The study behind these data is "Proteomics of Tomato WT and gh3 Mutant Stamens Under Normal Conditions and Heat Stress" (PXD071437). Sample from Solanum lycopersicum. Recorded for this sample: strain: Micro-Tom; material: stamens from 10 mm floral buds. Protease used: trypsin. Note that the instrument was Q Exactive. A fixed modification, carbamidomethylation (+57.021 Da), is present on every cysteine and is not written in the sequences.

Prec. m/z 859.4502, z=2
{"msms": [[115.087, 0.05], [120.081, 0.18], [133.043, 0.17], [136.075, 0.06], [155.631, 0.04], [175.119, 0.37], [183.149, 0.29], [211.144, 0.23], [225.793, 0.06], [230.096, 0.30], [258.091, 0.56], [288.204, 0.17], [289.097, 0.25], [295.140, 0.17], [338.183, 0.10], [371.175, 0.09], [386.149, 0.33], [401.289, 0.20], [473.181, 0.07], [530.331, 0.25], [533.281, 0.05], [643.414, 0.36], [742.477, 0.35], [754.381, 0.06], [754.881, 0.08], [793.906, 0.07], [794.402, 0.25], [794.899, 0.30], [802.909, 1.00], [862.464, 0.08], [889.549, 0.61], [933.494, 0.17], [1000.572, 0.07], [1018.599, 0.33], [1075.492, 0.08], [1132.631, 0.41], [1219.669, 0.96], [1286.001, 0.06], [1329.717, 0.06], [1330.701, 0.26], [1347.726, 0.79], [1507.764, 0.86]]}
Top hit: IPCQSNEFVLEILR [0.99]
Mods: only the fixed ones | Theoretical neutral mass: 1716.8869 Da | Mass error: -0.6 ppm | Neutral mass: 1716.886 Da
Peak identities:
120.081,imm(F)
133.043,imm(C(cam))
175.119,y1
183.149,a2
211.144,b2
230.096,int PC-CO
258.091,int PC
288.204,y2
289.097,int CQ
371.175,b3
386.149,int PCQ
401.289,y3
473.181,int PCQS
530.331,y4
643.414,y5
742.477,y6
754.381,y12(2+)
754.881,y12(2+)+i
793.906,y13-H2O(2+)
794.402,y13-NH3(2+)
794.899,y13-NH3(2+)+i
802.909,y13(2+)
889.549,y7
1000.572,y8-H2O
1018.599,y8
1075.492,b9
1132.631,y9
1219.669,y10
1329.717,y11-H2O
1330.701,y11-NH3
1347.726,y11
1507.764,y12